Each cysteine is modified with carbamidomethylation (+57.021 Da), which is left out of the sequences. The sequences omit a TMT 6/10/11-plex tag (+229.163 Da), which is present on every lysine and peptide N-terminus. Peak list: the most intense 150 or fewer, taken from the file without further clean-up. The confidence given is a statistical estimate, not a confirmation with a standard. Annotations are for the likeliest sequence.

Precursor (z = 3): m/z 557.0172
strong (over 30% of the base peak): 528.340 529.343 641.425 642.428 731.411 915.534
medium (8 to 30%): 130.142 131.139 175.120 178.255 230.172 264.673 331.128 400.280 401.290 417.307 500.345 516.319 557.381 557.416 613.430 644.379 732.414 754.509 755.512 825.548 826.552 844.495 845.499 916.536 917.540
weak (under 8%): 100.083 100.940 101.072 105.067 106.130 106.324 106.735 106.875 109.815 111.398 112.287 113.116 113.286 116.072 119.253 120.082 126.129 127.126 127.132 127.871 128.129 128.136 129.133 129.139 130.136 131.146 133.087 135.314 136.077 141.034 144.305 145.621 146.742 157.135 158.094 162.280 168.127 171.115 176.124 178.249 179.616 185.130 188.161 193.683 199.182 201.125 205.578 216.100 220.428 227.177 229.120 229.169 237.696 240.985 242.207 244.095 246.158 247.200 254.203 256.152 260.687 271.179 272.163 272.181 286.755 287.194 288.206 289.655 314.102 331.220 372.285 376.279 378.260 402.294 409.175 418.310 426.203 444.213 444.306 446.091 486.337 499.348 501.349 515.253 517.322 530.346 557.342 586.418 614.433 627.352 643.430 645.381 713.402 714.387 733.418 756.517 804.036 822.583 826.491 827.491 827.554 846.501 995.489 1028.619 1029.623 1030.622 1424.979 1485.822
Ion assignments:
175.120,y1 +R
288.206,y2 +L
401.290,y3 +L
516.319,y4 +D
644.379,y5 +Q
731.411,y6 +S
844.495,y7 +L
915.534,y8 +A
1028.619,y9 +L
287.194,b1 +G
400.280,b2 +L
528.340,b3 +Q
641.425,b4 +I
754.509,b5 +L
825.548,b6 +A
158.094,y1-NH3
271.179,y2-NH3
627.352,y5-NH3
713.402,y6-H2O
714.387,y6-NH3
826.491,y7-H2O
372.285,a2
500.345,a3
613.430,a4
157.135,internal-LA-CO
185.130,internal-LA
199.182,internal-IL-CO
201.125,internal-LS
216.100,internal-SQ
227.177,internal-IL
229.120,internal-DL
244.095,internal-QD
272.163,internal-ALS
331.128,internal-SQD
444.213,internal-LSQD
101.072,immonium Q
230.172,tag ion
126.129,reporter ion
127.126,reporter ion
127.132,reporter ion
128.129,reporter ion
128.136,reporter ion
129.133,reporter ion
129.139,reporter ion
130.136,reporter ion
130.142,reporter ion
131.139,reporter ion
131.146,reporter ion
176.124,y1 iso1
402.294,y3 iso1
501.349,a3 iso1
517.322,y4 iso1
529.343,b3 iso1
530.346,b3 iso2
614.433,a4 iso1
642.428,b4 iso1
643.430,b4 iso2
645.381,y5 iso1
732.414,y6 iso1
733.418,y6 iso2
755.512,b5 iso1
756.517,b5 iso2
826.552,b6 iso1
827.491,y7-H2O iso1
827.554,b6 iso2
845.499,y7 iso1
846.501,y7 iso2
916.536,y8 iso1
917.540,y8 iso2
1029.623,y9 iso1
1030.622,y9 iso2
Rank 1: GLQILALSQDLLR
Confidence: very high, 99%
Monoisotopic mass: 1668.0137 Da | Precursor mass error: +9.6 ppm | Intensity explained: 82% | Bonds covered: 12 of 12 | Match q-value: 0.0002 | From protein: Cys-tRNA(Pro)/Cys-tRNA(Cys) deacylase (Dhaf_4879, B8G0D7) | Position in protein: 137-149 | Organism: Desulfitobacterium hafniense | Neutral mass: 1668.030 Da | Order taken from the database: none

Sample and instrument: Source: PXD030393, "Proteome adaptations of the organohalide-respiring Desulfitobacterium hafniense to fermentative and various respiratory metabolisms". The sample comes from Desulfitobacterium hafniense DCB-2. Digestion enzyme: trypsin. MS instrument: Orbitrap Fusion Lumos | fragmentation: HCD.